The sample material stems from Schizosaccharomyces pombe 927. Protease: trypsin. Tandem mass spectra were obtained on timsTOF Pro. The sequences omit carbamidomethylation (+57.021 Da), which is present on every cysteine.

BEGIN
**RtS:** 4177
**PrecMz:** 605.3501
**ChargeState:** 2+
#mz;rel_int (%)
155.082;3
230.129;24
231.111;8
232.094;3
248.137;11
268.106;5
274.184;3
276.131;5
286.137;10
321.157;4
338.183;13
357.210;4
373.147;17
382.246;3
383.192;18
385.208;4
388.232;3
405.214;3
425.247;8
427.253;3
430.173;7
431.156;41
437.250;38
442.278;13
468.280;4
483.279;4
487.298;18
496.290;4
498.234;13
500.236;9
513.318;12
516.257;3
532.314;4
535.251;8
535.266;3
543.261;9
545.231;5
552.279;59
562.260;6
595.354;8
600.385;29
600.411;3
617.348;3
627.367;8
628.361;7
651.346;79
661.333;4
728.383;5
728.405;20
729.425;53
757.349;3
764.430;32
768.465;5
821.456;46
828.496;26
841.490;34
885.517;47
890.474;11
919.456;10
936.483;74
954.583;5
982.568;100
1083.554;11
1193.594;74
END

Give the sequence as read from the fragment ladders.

Precursor m/z 605.3501, charge 2+, neutral mass 1208.686 Da.

Here is the y series, read from the C-terminus and starting from water plus a proton (19.018):
y2 274.184: +255.166 = tentatively R + V, order unknown
y3 388.232: +114.048 = N
y4 487.298: +99.066 = V
y5 600.385: +113.087 = L/I
y6 729.425: +129.040 = E
y7 828.496: +99.071 = V
y8 885.517: +57.021 = G
y9 982.568: +97.051 = P
Last y -> MH+ (whole peptide): 227.12 = tentatively A + R, or L/I + N, or Q + V, order unknown

That gives [227.12 Da]PGVELVN[255.166 Da]; these steps do not settle the rest. L stands for leucine or isoleucine, which have the same mass.

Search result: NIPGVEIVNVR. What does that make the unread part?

227.12 Da is NI, whose residues add up to 227.127.
255.166 Da is VR, whose residues add up to 255.170.
Peptide mass: 1208.688 Da (calculated).

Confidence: 99%
Identified fragments:
274.184 → y2 +VR
388.232 → y3 +N
487.298 → y4 +V
600.385 → y5 +I
729.425 → y6 +E
828.496 → y7 +V
885.517 → y8 +G
982.568 → y9 +P
483.279 → y9-NH3^2+
383.192 → internal PGVE
Probably co-isolated: LAALLTNAPGIR, 2+, precursor 605.37. Ions: y4 442.278, y5 513.318, y7 728.405, b8 768.465, y8 841.490